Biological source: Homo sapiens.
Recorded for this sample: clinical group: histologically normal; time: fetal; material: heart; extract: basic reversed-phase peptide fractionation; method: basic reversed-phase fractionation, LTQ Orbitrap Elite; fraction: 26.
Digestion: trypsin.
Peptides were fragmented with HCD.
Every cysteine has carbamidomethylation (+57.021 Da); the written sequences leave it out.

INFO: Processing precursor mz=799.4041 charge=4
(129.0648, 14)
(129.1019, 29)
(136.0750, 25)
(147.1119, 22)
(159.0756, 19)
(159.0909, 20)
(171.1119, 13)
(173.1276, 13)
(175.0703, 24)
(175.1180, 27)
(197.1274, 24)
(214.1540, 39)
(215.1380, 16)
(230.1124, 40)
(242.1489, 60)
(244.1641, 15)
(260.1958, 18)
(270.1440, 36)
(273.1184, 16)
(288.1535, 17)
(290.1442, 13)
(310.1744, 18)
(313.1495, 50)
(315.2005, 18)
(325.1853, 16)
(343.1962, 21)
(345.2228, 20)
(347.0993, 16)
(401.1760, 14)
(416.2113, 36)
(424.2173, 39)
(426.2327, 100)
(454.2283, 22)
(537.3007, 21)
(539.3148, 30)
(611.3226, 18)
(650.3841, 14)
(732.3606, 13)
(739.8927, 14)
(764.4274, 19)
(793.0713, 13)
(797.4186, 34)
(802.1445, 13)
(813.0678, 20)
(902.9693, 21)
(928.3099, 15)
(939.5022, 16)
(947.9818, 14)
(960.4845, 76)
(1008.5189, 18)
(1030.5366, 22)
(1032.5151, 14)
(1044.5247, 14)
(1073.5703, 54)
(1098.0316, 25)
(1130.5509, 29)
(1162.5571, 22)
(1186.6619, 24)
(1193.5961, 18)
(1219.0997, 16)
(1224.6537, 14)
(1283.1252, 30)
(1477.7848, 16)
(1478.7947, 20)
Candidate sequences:
  SSIQITGALEDQM[+15.9949]NQLKQYEHNIINYK (near certain)
Modifications: oxidation on M13; Chemical formula: C138H220N38O47S; Calculated monoisotopic mass: 3193.5714 Da; Precursor error: +5.0 ppm; Matched intensity: 42%; Cleavages seen: 16 of 26; Protein: Alpha-actinin-2 (ACTN2, P35609); Taxon: Homo sapiens; Measured neutral mass: 3193.587 Da
Peaks accounted for: y1-H2O = 129.1019, imm Y = 136.0750, y1 = 147.1119, b2 = 175.0703, int(TGA) = 230.1124, int(GAL) = 242.1489, b3-H2O = 270.1440, b3 = 288.1535, y2 = 310.1744, int(QIT-H2O) = 325.1853, int(QIT) = 343.1962, b4 = 416.2113, y3 = 424.2173, y4 = 537.3007, y5 = 650.3841, y17 3+ = 732.3606, y6 = 764.4274, y19 3+ = 813.0678, y14 2+ = 902.9693, y8 = 1030.5366, y17 2+ = 1098.0316, y18-CH4SO 2+ = 1130.5509, y18 2+ = 1162.5571, y9 = 1193.5961, y19 2+ = 1219.0997, y21 2+ = 1283.1252